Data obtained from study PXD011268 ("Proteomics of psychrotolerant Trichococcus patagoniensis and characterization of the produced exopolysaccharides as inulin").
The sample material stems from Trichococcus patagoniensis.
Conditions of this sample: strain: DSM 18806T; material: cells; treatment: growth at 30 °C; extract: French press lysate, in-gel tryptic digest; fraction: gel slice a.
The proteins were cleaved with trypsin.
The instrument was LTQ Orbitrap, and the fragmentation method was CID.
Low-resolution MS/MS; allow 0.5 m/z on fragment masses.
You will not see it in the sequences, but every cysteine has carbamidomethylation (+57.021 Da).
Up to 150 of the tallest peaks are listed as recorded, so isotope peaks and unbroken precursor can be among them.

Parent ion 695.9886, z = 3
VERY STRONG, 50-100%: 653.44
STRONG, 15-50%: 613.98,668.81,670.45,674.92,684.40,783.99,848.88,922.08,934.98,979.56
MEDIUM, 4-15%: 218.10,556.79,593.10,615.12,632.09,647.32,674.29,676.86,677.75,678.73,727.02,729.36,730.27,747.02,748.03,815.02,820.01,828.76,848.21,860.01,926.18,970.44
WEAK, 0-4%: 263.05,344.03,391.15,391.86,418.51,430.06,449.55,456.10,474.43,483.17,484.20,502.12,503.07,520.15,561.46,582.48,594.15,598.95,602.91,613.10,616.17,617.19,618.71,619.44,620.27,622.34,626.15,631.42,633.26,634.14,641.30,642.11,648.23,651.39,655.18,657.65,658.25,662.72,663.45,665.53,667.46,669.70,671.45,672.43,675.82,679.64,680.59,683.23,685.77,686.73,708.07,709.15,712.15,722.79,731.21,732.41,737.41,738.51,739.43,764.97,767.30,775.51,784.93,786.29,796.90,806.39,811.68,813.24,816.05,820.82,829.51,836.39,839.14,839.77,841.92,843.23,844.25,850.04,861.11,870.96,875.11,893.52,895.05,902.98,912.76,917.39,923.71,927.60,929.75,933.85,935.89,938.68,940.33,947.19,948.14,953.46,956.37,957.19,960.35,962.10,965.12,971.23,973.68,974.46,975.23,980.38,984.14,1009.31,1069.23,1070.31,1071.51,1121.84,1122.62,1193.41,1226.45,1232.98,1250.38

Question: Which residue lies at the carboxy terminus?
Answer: K (lysine).

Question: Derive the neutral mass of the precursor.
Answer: Multiplying (m/z − 1.00728) by 3 gives a neutral mass of 2084.944 Da.

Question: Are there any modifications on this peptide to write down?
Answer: Yes; oxidation on M4.

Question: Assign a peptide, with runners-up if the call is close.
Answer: GADM(+15.99)ENILNFEKDYPDAK
Probability correct: 99%
Other candidates: none close

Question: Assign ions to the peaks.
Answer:
  218.10 y2
  556.79 y9++
  613.98 y10++
  670.45 y11++
  727.02 y12++
  783.99 y13++
  848.88 y14++
  922.08 y15++
  979.56 y16++
  653.44 y16+++
  520.15 b5
  828.76 b14++
  934.98 b16++
  502.12 b5-H2O
  729.36 b7-H2O
  730.27 b7-NH3
  820.01 b14-H2O++
  926.18 b16-H2O++
  503.07 b5-H2O isotope
  731.21 b7-NH3 isotope

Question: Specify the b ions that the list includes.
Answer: b5, b14 and b16.

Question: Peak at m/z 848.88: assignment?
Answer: The identity of the m/z 848.88 peak is y14++: the last 14 residues (ENILNFEKDYPDAK), charge 2+.

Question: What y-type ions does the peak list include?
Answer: y2, y9, y10, y11, y12, y13, y14, y15 and y16.